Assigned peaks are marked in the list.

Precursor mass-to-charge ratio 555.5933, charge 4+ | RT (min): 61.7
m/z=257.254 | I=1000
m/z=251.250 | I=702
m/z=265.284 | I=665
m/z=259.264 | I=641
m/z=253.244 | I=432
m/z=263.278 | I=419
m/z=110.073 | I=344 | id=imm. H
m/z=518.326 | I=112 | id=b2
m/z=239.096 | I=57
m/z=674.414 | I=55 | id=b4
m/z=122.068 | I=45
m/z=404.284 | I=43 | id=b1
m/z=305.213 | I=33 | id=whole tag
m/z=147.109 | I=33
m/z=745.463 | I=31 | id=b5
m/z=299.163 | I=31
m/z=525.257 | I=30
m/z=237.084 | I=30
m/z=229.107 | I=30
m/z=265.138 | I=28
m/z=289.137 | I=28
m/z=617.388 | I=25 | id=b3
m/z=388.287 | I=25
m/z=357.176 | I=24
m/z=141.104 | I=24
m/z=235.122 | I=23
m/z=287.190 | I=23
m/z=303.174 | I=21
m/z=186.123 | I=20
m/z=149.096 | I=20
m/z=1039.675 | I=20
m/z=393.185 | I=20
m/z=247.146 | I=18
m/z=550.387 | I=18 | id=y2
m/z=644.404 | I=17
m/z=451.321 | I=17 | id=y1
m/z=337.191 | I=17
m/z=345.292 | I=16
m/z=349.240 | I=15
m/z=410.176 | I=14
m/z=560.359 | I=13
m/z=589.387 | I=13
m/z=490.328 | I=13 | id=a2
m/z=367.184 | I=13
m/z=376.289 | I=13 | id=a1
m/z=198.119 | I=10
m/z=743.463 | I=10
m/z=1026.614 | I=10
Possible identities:
1. (tmtpro)-VNVGAGSHPNK(tmtpro)VK(tmtpro) (90%)
Chemical formula: C80[13C]21H170N22[15N]6O26 | Calculated monoisotopic mass: 2218.3368 Da | Error: +3.3 ppm | Precursor neutral mass: 2218.344 Da | Order not fixed by the main ion series: G6-K11

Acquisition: Sample from Cricetulus griseus. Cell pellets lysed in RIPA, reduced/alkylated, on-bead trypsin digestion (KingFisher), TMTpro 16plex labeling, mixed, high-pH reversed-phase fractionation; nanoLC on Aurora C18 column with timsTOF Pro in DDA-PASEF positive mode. Experimental condition: run type: fraction series; strain: CHO-K1 GS; material: cells; extract: tryptic peptides, high pH reversed-phase fraction; fraction: fraction 4. The proteins underwent trypsin digestion. Tandem mass spectra were obtained on timsTOF Pro.